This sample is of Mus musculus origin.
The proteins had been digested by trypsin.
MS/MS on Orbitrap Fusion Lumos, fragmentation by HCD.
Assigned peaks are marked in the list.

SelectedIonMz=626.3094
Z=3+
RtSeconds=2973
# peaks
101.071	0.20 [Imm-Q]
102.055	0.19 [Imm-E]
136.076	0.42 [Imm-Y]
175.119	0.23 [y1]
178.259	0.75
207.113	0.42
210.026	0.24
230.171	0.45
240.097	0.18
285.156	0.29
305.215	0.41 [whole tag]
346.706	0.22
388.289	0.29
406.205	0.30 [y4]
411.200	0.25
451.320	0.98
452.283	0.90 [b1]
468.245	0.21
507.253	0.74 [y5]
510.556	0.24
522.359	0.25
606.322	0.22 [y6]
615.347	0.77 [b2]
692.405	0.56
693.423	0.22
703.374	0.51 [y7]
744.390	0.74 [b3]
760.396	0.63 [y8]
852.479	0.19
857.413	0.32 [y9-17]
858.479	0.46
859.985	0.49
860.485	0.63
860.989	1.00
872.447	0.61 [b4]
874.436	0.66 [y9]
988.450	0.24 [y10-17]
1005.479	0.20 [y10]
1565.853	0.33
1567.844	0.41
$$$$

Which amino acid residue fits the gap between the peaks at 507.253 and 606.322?
gap=99.069; residue=valine (V); residue mass=99.068

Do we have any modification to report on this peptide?
Yes. Present: a TMTpro tag on the N-terminus.

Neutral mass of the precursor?
Neutral mass = 3 × (m/z − 1.00728) = 1875.906 Da.

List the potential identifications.
(tmtpro)-FYEQMNGPVTSGSR
Estimated probability: 99%
Also possible: n/a

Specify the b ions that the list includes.
b1, b2, b3 and b4.